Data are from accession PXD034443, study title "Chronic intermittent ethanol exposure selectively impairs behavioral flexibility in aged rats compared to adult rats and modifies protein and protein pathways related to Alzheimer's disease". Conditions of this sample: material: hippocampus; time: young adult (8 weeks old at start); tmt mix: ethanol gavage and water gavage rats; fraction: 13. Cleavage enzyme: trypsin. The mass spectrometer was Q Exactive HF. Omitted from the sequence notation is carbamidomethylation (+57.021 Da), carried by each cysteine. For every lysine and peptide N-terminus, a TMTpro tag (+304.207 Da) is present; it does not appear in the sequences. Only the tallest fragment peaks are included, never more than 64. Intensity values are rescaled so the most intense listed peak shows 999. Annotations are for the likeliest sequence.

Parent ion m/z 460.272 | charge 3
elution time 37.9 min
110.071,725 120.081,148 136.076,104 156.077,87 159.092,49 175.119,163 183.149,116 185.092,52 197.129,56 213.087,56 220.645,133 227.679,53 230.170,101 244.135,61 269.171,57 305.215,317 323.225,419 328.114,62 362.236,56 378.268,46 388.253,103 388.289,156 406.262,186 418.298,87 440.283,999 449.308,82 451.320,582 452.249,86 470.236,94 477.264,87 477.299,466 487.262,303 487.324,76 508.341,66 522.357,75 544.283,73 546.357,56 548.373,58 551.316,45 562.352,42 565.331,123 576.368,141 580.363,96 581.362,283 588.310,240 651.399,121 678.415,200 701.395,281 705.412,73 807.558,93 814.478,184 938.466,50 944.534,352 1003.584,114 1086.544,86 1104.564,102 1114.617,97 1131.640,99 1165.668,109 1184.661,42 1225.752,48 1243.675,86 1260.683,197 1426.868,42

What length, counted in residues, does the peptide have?
A total of 9 residues.

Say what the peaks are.
y1+ +R 175.119
y4+ +PSQ 487.262
y4++ 244.135
y5+ +T 588.310
y6+ +I 701.395
y7+ +I 814.478
b2+ +YP 565.331
b3+ +I 678.415
y4-NH3+ 470.236
a1+ 440.283
immonium Y 136.076
tag ion 305.215

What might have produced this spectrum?
YPIITPSQR - 0.99

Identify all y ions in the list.
y1, y4, y5, y6 and y7.

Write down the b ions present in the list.
b2 and b3.